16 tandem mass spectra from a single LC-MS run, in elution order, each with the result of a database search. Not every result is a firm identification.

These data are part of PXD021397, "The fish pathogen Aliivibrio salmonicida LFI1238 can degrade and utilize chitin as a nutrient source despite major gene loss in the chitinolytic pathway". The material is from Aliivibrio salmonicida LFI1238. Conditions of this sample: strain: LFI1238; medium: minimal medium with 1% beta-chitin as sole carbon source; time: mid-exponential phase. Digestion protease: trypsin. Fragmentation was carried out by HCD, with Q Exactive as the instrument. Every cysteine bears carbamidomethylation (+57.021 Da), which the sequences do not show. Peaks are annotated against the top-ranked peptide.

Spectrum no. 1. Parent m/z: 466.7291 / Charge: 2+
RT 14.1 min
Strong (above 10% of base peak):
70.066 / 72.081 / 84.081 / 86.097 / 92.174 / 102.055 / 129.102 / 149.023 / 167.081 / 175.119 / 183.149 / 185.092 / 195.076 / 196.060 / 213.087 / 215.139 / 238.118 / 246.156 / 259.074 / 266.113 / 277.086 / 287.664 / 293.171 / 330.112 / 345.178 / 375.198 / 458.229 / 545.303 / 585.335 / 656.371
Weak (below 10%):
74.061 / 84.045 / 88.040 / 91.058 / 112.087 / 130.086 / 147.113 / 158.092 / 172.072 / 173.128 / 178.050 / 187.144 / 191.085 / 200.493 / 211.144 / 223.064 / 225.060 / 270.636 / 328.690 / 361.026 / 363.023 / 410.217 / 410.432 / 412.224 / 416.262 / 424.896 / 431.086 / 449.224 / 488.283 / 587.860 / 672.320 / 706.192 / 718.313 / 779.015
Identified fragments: 259.074 is b2-H2O, 86.097 is Imm-L/I, 293.171 is y5++, 585.335 is y5, 175.119 is y1, 70.066 is Imm-P, 246.156 is y2, 277.086 is b2, 330.112 is b3-H2O, 375.198 is y3, 656.371 is y6, 213.087 is b2-CH4SO, 183.149 is int. PL-CO, 102.055 is a1, 328.690 is y6++, 488.283 is y4, 112.087 is Imm-R-NH3, 84.045 is Imm-E-H2O, 158.092 is y1-NH3, 211.144 is int. PL
Proposed sequence: EM(+15.99)APLEAR, high, 99%
Modified residues: oxidation on M2 | Molecular formula: C38H65N11O14S | Source protein: Adenylosuccinate synthetase (purA, B6EMQ2) | Protein's organism: Aliivibrio salmonicida

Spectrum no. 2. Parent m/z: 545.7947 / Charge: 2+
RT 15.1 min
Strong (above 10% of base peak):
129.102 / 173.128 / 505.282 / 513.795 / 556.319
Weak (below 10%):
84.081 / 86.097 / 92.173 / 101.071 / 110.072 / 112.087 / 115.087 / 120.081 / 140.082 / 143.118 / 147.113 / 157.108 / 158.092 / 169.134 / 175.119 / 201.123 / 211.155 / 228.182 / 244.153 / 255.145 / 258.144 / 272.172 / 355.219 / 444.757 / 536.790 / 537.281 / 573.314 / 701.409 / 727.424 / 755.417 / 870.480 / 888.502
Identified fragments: 513.795 is precursor-CH4SO++, 255.145 is y2-NH3, 175.119 is y1, 537.281 is precursor-NH3++, 157.108 is y1-H2O, 112.087 is Imm-R-NH3, 272.172 is y2, 755.417 is b7-CH4SO, 870.480 is y8-CH4SO, 536.790 is precursor-H2O++, 573.314 is b5, 228.182 is a2, 158.092 is y1-NH3
Proposed sequence: RVGPYM(+15.99)VPR, fairly high, 90%
Modified residues: oxidation on M6 | Molecular formula: C48H79N15O12S | Source protein: 3-oxoacyl-[acyl-carrier-protein] synthase 1 (fabB, B6EIW2) | Protein's organism: Aliivibrio salmonicida

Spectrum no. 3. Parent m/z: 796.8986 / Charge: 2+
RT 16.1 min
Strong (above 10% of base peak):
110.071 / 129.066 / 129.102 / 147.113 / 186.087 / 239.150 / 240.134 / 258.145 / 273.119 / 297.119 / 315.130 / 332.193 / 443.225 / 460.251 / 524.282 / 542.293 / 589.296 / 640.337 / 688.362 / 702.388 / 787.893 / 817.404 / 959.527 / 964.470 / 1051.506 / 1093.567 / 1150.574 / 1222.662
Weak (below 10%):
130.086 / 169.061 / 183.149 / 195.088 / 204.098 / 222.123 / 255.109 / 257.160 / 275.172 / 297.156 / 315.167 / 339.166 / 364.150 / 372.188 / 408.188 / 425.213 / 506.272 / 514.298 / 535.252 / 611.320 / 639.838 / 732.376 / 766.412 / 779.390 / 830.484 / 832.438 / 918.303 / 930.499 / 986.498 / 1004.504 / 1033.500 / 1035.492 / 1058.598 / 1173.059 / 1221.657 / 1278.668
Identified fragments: 1051.506 is y9, 129.102 is y1-H2O, 524.282 is b5-H2O, 297.119 is b3-H2O, 1150.574 is y10, 787.893 is precursor-H2O++, 332.193 is y3, 542.293 is b5, 315.130 is b3, 443.225 is b4, 186.087 is int. GQ, 589.296 is y5, 964.470 is y8, 147.113 is y1, 460.251 is y4, 817.404 is y7, 688.362 is y6, 258.145 is y2-NH3, 425.213 is b4-H2O, 169.061 is b2-H2O, 732.376 is y13++, 257.160 is y2-H2O, 514.298 is a5, 275.172 is y2, 130.086 is y1-NH3, 611.320 is b6-H2O, 1278.668 is y11, 639.838 is y11++, 986.498 is b9-H2O, 315.167 is y3-NH3, 1004.504 is b9, 364.150 is int. SFE, 1033.500 is y9-H2O
Proposed sequence: EGQKVSFEVEQGQK, high, 99%
Modified residues: none | Molecular formula: C68H109N19O25

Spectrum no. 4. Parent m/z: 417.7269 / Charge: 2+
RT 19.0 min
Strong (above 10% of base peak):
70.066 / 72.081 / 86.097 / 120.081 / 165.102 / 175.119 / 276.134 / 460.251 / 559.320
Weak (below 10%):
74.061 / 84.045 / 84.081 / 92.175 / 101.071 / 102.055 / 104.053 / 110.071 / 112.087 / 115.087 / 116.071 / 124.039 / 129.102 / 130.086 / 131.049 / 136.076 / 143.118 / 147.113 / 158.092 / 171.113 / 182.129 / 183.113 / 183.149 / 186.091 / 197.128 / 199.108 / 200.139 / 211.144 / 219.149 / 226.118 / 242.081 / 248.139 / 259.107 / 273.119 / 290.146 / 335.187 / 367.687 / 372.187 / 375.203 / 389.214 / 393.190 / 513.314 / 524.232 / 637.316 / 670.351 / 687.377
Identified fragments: 120.081 is Imm-F, 72.081 is Imm-V, 559.320 is y5, 175.119 is y1, 276.134 is b2, 460.251 is y4, 259.107 is b2-NH3, 171.113 is int. VA, 335.187 is y6-H2O++, 84.045 is Imm-Q-NH3, 273.119 is y2-NH3, 389.214 is y3, 670.351 is y6-NH3, 290.146 is y2, 143.118 is int. VA-CO, 112.087 is Imm-R-NH3, 158.092 is y1-NH3, 101.071 is Imm-Q, 248.139 is a2, 375.203 is b3, 687.377 is y6, 372.187 is y3-NH3
Proposed sequence: FQVAVDR, high, 99%
Modified residues: none | Molecular formula: C37H59N11O11 | Source protein: Carbamoyl phosphate synthase large chain (carB, B6END0) | Protein's organism: Aliivibrio salmonicida

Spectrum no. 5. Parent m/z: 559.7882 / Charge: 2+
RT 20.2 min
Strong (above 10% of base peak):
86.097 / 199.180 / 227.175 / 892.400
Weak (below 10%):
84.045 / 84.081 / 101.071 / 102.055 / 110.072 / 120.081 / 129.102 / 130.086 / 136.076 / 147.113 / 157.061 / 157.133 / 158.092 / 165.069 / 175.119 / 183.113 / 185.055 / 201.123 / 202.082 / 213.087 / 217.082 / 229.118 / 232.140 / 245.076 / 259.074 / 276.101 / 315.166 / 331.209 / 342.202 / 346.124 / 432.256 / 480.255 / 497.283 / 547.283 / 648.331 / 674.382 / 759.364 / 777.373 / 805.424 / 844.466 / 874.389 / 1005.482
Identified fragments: 86.097 is Imm-L/I, 199.180 is a2, 892.400 is y8, 227.175 is b2, 648.331 is y6, 432.256 is y4, 777.373 is y7, 547.283 is y5, 342.202 is b3, 245.076 is int. DE, 232.140 is y2, 175.119 is y1, 217.082 is int. TD, 229.118 is int. LD, 201.123 is int. TV, 331.209 is y3, 84.045 is Imm-E-H2O, 1005.482 is y9, 759.364 is y7-H2O, 874.389 is y8-H2O, 346.124 is int. DET, 158.092 is y1-NH3, 183.113 is int. TV-H2O, 102.055 is Imm-E
Proposed sequence: LLDETDTVGR, high, 99%
Modified residues: none | Molecular formula: C46H79N13O19 | Source protein: Zinc carboxypeptidase (VSAL_II0079, B6EQ65) | Protein's organism: Aliivibrio salmonicida

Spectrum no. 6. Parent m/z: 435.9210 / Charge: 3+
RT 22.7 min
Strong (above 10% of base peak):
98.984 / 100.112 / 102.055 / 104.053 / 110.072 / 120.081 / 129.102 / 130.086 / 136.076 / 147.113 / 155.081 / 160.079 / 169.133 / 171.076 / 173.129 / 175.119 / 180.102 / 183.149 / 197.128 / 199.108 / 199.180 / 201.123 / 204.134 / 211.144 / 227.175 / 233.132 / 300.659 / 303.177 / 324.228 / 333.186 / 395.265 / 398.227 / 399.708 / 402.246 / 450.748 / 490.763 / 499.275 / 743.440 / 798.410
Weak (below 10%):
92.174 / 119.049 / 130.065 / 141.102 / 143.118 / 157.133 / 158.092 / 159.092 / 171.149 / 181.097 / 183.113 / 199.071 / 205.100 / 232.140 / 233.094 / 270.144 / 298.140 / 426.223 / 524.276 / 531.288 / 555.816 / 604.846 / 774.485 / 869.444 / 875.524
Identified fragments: 175.119 is y1, 104.053 is Imm-M, 158.092 is y1-NH3, 774.485 is y7, 875.524 is y8, 205.100 is a2, 233.094 is b2
Proposed sequence: MTVVTGSLTIKR, low, 60%

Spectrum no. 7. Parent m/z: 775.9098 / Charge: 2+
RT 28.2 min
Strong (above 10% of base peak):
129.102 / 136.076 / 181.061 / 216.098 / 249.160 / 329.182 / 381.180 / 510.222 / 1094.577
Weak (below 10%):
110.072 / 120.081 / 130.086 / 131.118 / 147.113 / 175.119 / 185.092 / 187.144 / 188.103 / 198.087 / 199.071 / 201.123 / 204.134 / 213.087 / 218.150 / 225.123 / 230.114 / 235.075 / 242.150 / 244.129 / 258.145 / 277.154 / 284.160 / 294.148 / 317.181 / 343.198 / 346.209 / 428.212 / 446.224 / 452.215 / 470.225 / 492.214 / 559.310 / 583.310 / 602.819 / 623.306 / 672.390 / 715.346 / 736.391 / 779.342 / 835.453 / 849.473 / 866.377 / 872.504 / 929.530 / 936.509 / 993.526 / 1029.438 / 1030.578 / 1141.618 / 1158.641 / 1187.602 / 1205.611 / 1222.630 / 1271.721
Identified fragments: 216.098 is b2, 329.182 is b3, 381.180 is y3, 1094.577 is y10, 510.222 is y4, 129.102 is y1-H2O, 1030.578 is y10-CH4SO, 993.526 is y9, 242.150 is int. QI, 929.530 is y9-CH4SO, 199.071 is b2-NH3, 623.306 is y5, 147.113 is y1, 446.224 is y4-CH4SO, 736.391 is y6, 559.310 is y5-CH4SO, 317.181 is y3-CH4SO, 1205.611 is y11-NH3, 1222.630 is y11, 672.390 is y6-CH4SO, 1158.641 is y11-CH4SO, 294.148 is y2, 343.198 is int. IQT, 130.086 is y1-NH3, 849.473 is y7, 188.103 is a2, 1271.721 is y12-CH4SO, 492.214 is y4-H2O, 235.075 is int. SM(+15.99), 258.145 is int. GSI, 872.504 is y8-CH4SO, 602.819 is y11-H2O++, 936.509 is y8, 198.087 is b2-H2O, 230.114 is int. QT, 201.123 is int. SI
Proposed sequence: SQIQTGSILIESM(+15.99)K, high, 99%
Modified residues: oxidation on M13 | Molecular formula: C65H115N17O24S | Source protein: Protein PmbA (Protein TldE) (pmbA, B6EM96) | Protein's organism: Aliivibrio salmonicida

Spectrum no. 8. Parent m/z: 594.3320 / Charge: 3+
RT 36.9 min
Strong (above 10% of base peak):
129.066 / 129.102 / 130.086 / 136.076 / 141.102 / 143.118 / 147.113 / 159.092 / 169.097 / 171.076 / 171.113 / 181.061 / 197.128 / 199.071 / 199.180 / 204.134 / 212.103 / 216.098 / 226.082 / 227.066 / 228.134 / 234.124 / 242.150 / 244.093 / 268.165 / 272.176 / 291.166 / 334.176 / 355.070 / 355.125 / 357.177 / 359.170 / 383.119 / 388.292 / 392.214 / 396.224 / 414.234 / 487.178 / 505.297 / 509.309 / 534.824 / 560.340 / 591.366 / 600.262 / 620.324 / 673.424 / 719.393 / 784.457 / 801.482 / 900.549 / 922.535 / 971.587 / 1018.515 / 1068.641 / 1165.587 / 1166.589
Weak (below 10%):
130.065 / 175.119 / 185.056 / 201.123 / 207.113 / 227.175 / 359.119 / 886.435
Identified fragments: 244.093 is b2, 1068.641 is y10, 534.824 is y10++, 129.102 is y1-H2O, 357.177 is int. DQL, 216.098 is a2, 147.113 is y1, 560.340 is y5, 673.424 is y6, 226.082 is b2-H2O, 130.086 is y1-NH3, 396.224 is int. PAVQ, 591.366 is y11++, 784.457 is y7-NH3, 227.066 is b2-NH3, 268.165 is int. PAV, 388.292 is y3, 801.482 is y7, 900.549 is y8, 971.587 is y9, 600.262 is b5, 487.178 is b4, 414.234 is int. LGDK, 509.309 is int. PAVQL, 359.119 is b3
Proposed sequence: NEDQLLPAVQLGDKLK, high, 99%
Modified residues: none | Molecular formula: C78H133N21O26 | Source protein: DNA topoisomerase 1 (topA, B6EJI6) | Protein's organism: Aliivibrio salmonicida

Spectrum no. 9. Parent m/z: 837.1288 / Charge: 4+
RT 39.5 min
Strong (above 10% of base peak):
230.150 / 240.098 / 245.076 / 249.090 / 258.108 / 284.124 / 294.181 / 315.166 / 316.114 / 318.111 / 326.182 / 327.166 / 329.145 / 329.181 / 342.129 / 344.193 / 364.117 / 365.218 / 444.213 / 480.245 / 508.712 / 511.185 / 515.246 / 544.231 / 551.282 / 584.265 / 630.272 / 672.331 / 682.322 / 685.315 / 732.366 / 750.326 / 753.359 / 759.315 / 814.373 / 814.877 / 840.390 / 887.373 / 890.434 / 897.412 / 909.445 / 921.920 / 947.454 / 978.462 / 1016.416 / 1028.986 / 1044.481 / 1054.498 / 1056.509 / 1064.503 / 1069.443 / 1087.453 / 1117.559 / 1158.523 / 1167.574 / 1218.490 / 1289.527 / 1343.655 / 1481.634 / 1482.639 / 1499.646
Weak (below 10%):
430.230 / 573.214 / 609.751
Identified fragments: 1499.646 is y15, 897.412 is y9, 682.322 is y6, 551.282 is y5, 1087.453 is b10, 753.359 is y7, 365.218 is y3, 1016.416 is b9, 294.181 is y2, 840.390 is y8, 630.272 is b6, 480.245 is y4, 1158.523 is y12, 245.076 is int. DE, 258.108 is int. EQ, 1218.490 is b11, 544.231 is b10++, 887.373 is b8, 921.920 is y18++, 326.182 is int. NTK-H2O, 240.098 is int. EQ-H2O, 508.712 is b9++, 230.150 is int. TK, 515.246 is b5, 1028.986 is y20++, 342.129 is int. PED, 750.326 is y15++, 814.877 is y16++ iso1, 759.315 is b7, 978.462 is y19++, 329.181 is int. TLN, 1289.527 is b12, 1064.503 is y21++, 814.373 is y16++, 1482.639 is y15-H2O iso1, 316.114 is int. DEA, 1481.634 is y15-H2O, 444.213 is b4, 1069.443 is b10-H2O, 1044.481 is y10, 318.111 is int. MAD, 344.193 is int. NTK, 329.145 is int. QEA, 315.166 is b3, 609.751 is b11++, 430.230 is int. TLNT
Proposed sequence: AKDEADEQEAMATLNTKPEDGGFGSAMADAFK, high, 99%
Modified residues: none | Molecular formula: C140H217N37O54S2 | Source protein: 30S ribosomal protein S1 (rpsA, B6EIY0) | Protein's organism: Aliivibrio salmonicida

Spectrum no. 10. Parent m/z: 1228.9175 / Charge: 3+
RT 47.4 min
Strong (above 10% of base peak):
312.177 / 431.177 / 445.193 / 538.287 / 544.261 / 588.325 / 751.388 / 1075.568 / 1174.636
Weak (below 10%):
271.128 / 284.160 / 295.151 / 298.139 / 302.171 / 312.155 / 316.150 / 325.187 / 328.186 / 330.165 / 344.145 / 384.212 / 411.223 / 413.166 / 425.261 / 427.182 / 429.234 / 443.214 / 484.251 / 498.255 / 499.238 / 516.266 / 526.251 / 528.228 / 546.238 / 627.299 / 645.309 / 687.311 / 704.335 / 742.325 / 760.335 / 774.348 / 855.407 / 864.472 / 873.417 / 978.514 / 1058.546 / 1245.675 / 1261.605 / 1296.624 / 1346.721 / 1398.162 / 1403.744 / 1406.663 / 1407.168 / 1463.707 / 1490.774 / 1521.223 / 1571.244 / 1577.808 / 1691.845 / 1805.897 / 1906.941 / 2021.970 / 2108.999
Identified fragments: 1075.568 is y8, 445.193 is b4, 751.388 is y5, 544.261 is b5, 431.177 is int. DVTD, 588.325 is y4, 1174.636 is y9, 312.177 is y2, 538.287 is y8++, 1407.168 is y26++ iso1, 330.165 is b3, 344.145 is int. DID, 316.150 is int. DVT, 760.335 is b7, 1245.675 is y10, 425.261 is y3, 516.266 is a5, 1403.744 is y12, 526.251 is b5-H2O, 427.182 is b4-H2O, 864.472 is y6, 2108.999 is y19, 1490.774 is y13, 742.325 is b7-H2O, 1406.663 is y26++, 1906.941 is y17, 325.187 is int. PNI, 298.139 is int. DVT-H2O, 1577.808 is y14, 873.417 is b8, 645.309 is b6, 627.299 is b6-H2O, 978.514 is y7, 1058.546 is y8-NH3, 1346.721 is y11, 312.155 is b3-H2O, 1296.624 is y24++, 1398.162 is y26-NH3++, 328.186 is int. IDV, 1691.845 is y15, 1805.897 is y16, 855.407 is b8-H2O, 429.234 is int. IDVT, 1571.244 is y29++, 302.171 is a3, 2021.970 is y18, 295.151 is y2-NH3, 443.214 is int. DIDV
Proposed sequence: TDIDVTDIGYAGQNISDTNNSSGTAVPNIYYIHR, high, 99%
Modified residues: none | Molecular formula: C158H242N44O58 | Source protein: Outer membrane protein transport protein (VSAL_I2269, B6EJ27) | Protein's organism: Aliivibrio salmonicida

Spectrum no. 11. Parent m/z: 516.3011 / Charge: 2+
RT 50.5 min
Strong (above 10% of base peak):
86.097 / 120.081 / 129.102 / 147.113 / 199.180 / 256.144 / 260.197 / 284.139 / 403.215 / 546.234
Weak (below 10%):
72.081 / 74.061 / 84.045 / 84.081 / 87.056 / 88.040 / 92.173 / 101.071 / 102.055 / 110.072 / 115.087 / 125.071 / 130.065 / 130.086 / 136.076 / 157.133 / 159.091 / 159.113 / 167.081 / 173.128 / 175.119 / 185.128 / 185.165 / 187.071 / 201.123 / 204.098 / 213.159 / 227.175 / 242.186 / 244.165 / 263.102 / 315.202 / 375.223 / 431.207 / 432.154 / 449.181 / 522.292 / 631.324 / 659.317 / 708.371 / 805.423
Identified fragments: 86.097 is Imm-L/I, 199.180 is a2, 260.197 is y2, 284.139 is int. PW, 129.102 is y1-H2O, 147.113 is y1, 546.234 is int. PWFD, 256.144 is int. PW-CO, 403.215 is y6++, 120.081 is Imm-F, 84.081 is Imm-K-NH3, 227.175 is b2, 522.292 is y4, 805.423 is y6, 130.086 is y1-NH3, 708.371 is y5, 159.091 is Imm-W, 242.186 is y2-H2O, 431.207 is int. PWF, 375.223 is y3, 449.181 is int. WFD, 659.317 is int. PWFDL, 88.040 is Imm-D, 263.102 is int. FD
Proposed sequence: LIPWFDLK, high, 99%
Modified residues: none | Molecular formula: C53H78N10O11 | Source protein: Bis(5'-nucleosyl)-tetraphosphatase, symmetrical (apaH, B6EL47) | Protein's organism: Aliivibrio salmonicida

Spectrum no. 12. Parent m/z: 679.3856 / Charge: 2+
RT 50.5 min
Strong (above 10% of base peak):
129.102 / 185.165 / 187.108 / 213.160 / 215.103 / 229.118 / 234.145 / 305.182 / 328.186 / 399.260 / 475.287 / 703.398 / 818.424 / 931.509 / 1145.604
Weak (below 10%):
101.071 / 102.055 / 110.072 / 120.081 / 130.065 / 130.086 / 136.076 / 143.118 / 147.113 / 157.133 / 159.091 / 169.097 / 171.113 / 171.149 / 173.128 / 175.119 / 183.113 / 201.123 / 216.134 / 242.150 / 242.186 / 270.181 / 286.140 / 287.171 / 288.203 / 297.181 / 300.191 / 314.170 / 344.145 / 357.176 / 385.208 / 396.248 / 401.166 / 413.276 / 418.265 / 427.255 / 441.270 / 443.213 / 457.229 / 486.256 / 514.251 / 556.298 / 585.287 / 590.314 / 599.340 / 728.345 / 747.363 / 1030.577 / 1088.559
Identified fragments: 185.165 is a2, 328.186 is b3, 213.160 is b2, 931.509 is y9, 129.102 is y1-H2O, 818.424 is y8, 187.108 is int. DV-CO, 305.182 is y3, 475.287 is y5, 1145.604 is y11, 229.118 is int. LD, 234.145 is y2, 703.398 is y7, 215.103 is int. DV, 399.260 is a4, 590.314 is y6, 147.113 is y1, 427.255 is b4, 1030.577 is y10, 401.166 is int. DLDG, 201.123 is int. LD-CO, 286.140 is int. LDG, 441.270 is int. LDVL, 443.213 is int. DVLD, 130.086 is y1-NH3, 418.265 is y4, 143.118 is int. GI-CO, 216.134 is y2-H2O, 171.113 is int. GI, 357.176 is int. DGIA, 300.191 is a3, 457.229 is int. LDLD, 344.145 is int. DLD, 287.171 is y3-H2O, 242.150 is int. GIA
Proposed sequence: VLDVLDLDGIASK, high, 99%
Modified residues: none | Molecular formula: C60H104N14O21 | Source protein: Arginine--tRNA ligase (argS, B6EI57) | Protein's organism: Aliivibrio salmonicida

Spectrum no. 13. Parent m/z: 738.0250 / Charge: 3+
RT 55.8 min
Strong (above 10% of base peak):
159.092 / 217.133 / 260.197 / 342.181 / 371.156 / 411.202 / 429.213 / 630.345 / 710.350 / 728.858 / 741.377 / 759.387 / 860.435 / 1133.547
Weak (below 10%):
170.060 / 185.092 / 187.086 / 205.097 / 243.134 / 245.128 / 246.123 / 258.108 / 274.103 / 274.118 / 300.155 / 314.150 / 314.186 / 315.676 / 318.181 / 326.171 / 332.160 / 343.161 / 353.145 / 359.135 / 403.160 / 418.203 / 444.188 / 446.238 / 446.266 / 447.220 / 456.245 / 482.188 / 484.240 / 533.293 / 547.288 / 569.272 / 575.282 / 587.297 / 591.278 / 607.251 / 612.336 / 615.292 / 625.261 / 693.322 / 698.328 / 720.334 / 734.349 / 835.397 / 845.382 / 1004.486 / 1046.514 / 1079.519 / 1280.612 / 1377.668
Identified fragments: 630.345 is y6, 159.092 is Imm-W, 860.435 is y8, 371.156 is int. EPSG, 260.197 is y2, 429.213 is b4-H2O, 759.387 is y7, 1133.547 is y10, 342.181 is int. PPF, 728.858 is y13-H2O++, 741.377 is y7-H2O, 217.133 is int. PF-CO, 1046.514 is y9, 533.293 is y5, 484.240 is int. PSGEL, 274.103 is int. SGE, 575.282 is b6, 246.123 is int. SW-CO, 205.097 is b2, 315.676 is y6++, 1377.668 is y12, 720.334 is b7-H2O, 258.108 is int. EGA, 835.397 is b8, 274.118 is int. SW, 245.128 is int. PF, 1004.486 is y18++, 615.292 is int. PPFSW, 187.086 is b2-H2O, 243.134 is int. IE, 612.336 is y6-H2O, 332.160 is int. AYP, 318.181 is b3, 185.092 is int. PS, 447.220 is b4, 300.155 is int. GIE, 547.288 is a6, 1079.519 is b10, 1280.612 is y11
Proposed sequence: FGIEGAYPPFSWTEPSGELK, high, 99%
Modified residues: none | Molecular formula: C105H146N22O31 | Source protein: Arginine/ornithine periplasmic binding protein-dependent transporter (aotJ, B6EH61) | Protein's organism: Aliivibrio salmonicida

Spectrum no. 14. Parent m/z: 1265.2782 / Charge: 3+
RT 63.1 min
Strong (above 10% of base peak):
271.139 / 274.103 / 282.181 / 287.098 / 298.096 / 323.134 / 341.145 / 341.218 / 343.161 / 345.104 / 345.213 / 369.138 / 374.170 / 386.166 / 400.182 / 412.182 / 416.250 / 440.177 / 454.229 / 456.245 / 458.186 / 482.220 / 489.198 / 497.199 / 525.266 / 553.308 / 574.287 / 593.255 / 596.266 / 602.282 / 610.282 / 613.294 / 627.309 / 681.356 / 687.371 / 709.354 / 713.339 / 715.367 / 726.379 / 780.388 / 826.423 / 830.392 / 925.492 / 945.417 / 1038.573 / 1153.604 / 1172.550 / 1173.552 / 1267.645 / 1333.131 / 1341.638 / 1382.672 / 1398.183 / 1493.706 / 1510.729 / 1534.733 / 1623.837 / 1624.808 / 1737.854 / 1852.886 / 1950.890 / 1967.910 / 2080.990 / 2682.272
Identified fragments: 489.198 is int. PFED, 345.213 is y3, 826.423 is y7, 1341.638 is y23++, 416.250 is y4, 341.218 is b3, 602.282 is int. PFEDL, 610.282 is b6-NH3, 713.339 is y6, 1967.910 is y17, 1267.645 is y11, 374.170 is int. PFE, 1510.729 is y13, 1038.573 is y9, 553.308 is y5, 627.309 is b6, 287.098 is int. DNG, 715.367 is int. PFEDLI, 1382.672 is y12, 1737.854 is y15, 1852.886 is y16, 1493.706 is y13-NH3, 925.492 is y8, 456.245 is b4, 482.220 is int. LCHA, 343.161 is int. IDN, 271.139 is int. NGV, 386.166 is int. DNGV, 709.354 is b7-NH3, 400.182 is int. IDNG, 1333.131 is y23-NH3++, 1950.890 is y17-NH3, 2080.990 is y18, 274.103 is int. ASD, 2682.272 is y23, 1534.733 is y27++, 726.379 is b7, 1153.604 is y10, 780.388 is b8-NH3, 298.096 is int. CH, 345.104 is int. DDN, 1398.183 is y24++, 458.186 is int. IDDN
Proposed sequence: NIIDNGVASDIPFEDLIDDNIQDNDLVLCHAPTK, high, 99%
Modified residues: only the fixed ones | Molecular formula: C163H257N43O59S | Source protein: Putative outer membrane protein (VSAL_I0165, B6EPC2) | Protein's organism: Aliivibrio salmonicida

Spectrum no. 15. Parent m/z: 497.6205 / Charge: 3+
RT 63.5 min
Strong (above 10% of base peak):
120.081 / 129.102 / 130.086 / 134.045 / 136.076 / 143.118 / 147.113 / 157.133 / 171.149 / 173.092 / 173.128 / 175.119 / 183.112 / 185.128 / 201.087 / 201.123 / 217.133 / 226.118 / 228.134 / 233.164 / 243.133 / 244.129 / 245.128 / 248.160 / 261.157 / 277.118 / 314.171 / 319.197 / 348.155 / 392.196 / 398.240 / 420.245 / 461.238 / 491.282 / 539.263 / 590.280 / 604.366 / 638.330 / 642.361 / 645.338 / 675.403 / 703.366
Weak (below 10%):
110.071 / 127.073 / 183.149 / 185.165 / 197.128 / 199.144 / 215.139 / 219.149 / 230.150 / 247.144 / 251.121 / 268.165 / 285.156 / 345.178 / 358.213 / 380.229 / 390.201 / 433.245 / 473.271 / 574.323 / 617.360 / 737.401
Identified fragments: 120.081 is Imm-F, 129.102 is y1-H2O, 491.282 is y5, 233.164 is a2, 604.366 is y6, 261.157 is b2, 675.403 is y7, 147.113 is y1, 348.155 is int. FEA, 248.160 is y2, 420.245 is y4, 226.118 is int. ATA-H2O, 461.238 is b4, 319.197 is y3, 703.366 is b6, 314.171 is int. EAL, 244.129 is int. ATA, 130.086 is y1-NH3, 390.201 is b3, 473.271 is y5-H2O, 574.323 is b5, 230.150 is y2-H2O, 433.245 is a4, 345.178 is int. ATAT
Proposed sequence: IFEALEIALATATK, high, 99%
Modified residues: none | Molecular formula: C69H115N15O21 | Source protein: Transcription termination/antitermination protein NusA (nusA, B6ENE1) | Protein's organism: Aliivibrio salmonicida
Further peaks fit a co-eluting peptide: QVGIPFIVVFMNK (3+), giving 228.134 is b2, 285.156 is b3, 392.196 is y3, 398.240 is b4, 539.263 is y4, 638.330 is y5, 642.361 is b6, 737.401 is y6

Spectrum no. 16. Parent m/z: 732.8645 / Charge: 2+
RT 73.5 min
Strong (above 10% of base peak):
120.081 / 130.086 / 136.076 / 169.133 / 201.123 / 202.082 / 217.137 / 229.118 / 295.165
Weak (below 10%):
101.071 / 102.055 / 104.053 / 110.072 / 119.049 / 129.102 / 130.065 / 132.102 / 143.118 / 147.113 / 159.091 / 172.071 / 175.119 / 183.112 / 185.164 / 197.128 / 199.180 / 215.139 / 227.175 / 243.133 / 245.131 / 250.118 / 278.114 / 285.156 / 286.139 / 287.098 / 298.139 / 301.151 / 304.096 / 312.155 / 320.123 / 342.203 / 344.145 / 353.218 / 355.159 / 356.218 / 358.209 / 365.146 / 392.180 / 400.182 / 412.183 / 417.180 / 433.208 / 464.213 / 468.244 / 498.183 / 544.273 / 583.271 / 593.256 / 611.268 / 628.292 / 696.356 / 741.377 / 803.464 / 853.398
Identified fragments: 136.076 is Imm-Y, 201.123 is a2, 229.118 is b2, 295.165 is y2, 202.082 is int. SN, 628.292 is b6, 250.118 is int. NY-CO, 400.182 is int. LDGN, 227.175 is int. LI, 287.098 is int. DGN, 365.146 is int. SNY, 243.133 is int. IE, 199.180 is int. LI-CO, 498.183 is b5-NH3, 611.268 is b6-NH3, 286.139 is int. LDG, 285.156 is int. GNL, 342.203 is int. IEV, 853.398 is b8-NH3, 278.114 is int. NY, 172.071 is int. GN, 464.213 is int. VSNY, 132.102 is y1, 102.055 is Imm-E, 344.145 is b3, 356.218 is int. LIE, 741.377 is b7, 301.151 is int. VSN, 215.139 is int. IE-CO, 392.180 is y3-NH3
Proposed sequence: DLDGNLIEVSNYL, high, 99%
Modified residues: none | Molecular formula: C64H101N15O24 | Source protein: VOC domain-containing protein (VSAL_I1528, B6ELB0) | Protein's organism: Aliivibrio salmonicida